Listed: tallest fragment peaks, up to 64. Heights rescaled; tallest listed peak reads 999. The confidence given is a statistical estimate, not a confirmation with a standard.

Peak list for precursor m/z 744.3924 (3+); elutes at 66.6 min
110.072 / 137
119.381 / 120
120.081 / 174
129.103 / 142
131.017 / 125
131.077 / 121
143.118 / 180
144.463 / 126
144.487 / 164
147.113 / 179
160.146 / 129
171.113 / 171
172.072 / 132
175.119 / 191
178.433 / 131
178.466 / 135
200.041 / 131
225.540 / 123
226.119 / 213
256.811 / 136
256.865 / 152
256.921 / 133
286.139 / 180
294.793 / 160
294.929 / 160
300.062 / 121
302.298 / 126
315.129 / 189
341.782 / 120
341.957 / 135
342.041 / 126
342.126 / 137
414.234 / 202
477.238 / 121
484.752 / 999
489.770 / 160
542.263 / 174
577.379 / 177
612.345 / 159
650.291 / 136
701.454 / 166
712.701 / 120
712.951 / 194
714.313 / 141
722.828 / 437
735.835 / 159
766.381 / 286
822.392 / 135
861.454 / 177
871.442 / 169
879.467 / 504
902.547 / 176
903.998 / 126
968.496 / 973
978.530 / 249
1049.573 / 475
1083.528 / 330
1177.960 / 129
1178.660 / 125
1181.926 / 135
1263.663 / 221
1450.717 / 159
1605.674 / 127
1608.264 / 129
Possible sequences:
1) NGSVIHGTIVAVDPQMNTHLK (confidence 0.99)
Mods: none; Elemental formula: C96H159N29O30S; Error: +1.1 ppm; Explained intensity: 49%; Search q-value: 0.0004; Protein: Small nuclear ribonucleoprotein Sm D1 (A0A0F7SG30); Protein's organism: Phaffia rhodozyma; Neutral mass: 2230.155 Da
Peaks accounted for: 147.11: y1+ +K, 612.35: y5+, 871.44: y7+ +QM, 968.50: y8+ +P, 484.75: y8++, 1083.53: y9+ +D, 542.26: y9++, 172.07: b2+ +NG, 766.38: b8+, 879.47: b9+ +I, 978.53: b10+ +V, 489.77: b10++, 1049.57: b11+ +A, 1263.66: b13+ +VD, 129.10: y1-H2O+, 861.45: b9-H2O+, 143.12: int. VA-CO, 171.11: int. VA, 226.12: int. PQ, 286.14: int. AVD, 110.07: H immonium

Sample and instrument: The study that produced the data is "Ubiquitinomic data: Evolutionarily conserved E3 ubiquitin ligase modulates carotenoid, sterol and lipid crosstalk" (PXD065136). Taxonomy: Phaffia rhodozyma. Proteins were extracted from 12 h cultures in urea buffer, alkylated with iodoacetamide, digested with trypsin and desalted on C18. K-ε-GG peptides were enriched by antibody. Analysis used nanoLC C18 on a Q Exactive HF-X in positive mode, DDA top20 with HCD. Conditions of this sample: strain: CBS 6938; material: cells; time: 12 h culture; extract: K-ε-GG ubiquitin remnant peptide enrichment. Cleaved with trypsin. Spectra were acquired by HCD fragmentation; the instrument was Q Exactive HF-X.